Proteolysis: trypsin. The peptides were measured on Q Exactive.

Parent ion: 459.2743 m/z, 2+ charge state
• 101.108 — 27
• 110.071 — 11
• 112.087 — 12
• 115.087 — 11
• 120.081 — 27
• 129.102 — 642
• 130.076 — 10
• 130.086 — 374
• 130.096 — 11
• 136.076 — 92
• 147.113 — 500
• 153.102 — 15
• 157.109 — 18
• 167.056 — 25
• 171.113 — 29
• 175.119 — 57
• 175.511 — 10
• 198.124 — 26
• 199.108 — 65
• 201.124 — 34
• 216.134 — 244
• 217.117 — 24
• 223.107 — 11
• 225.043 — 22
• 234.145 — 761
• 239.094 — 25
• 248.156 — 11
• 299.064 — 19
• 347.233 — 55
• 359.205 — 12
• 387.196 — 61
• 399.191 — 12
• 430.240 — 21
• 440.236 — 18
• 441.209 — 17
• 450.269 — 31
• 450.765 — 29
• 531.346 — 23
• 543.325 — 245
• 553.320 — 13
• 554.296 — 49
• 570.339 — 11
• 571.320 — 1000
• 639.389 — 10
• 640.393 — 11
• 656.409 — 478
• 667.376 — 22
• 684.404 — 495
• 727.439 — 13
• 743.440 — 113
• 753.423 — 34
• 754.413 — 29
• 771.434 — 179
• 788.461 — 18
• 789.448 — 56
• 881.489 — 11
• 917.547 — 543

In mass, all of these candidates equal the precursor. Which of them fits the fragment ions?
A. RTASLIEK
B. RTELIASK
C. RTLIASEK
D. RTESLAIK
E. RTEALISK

(E)
Matches (b and y ions) = 2 for A, 6 for B, 2 for C, 4 for D and 8 for E.

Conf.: 0.98
Explained peaks: 147.113 y1 +K; 234.145 y2 +S; 347.233 y3 +I; 531.346 y5 +AL; 387.196 b3 +RTE; 571.320 b5 +AL; 684.404 b6 +I; 771.434 b7 +S; 129.102 y1-H2O; 130.086 y1-NH3; 216.134 y2-H2O; 217.117 y2-NH3; 441.209 b4-NH3; 554.296 b5-NH3; 667.376 b6-NH3; 753.423 b7-H2O; 754.413 b7-NH3; 359.205 a3; 543.325 a5; 656.409 a6; 743.440 a7; 450.269 parent-H2O++; 450.765 parent-NH3++; 917.547 parent; 201.124 internal IS; 101.108 imm. K; 112.087 imm. R-NH3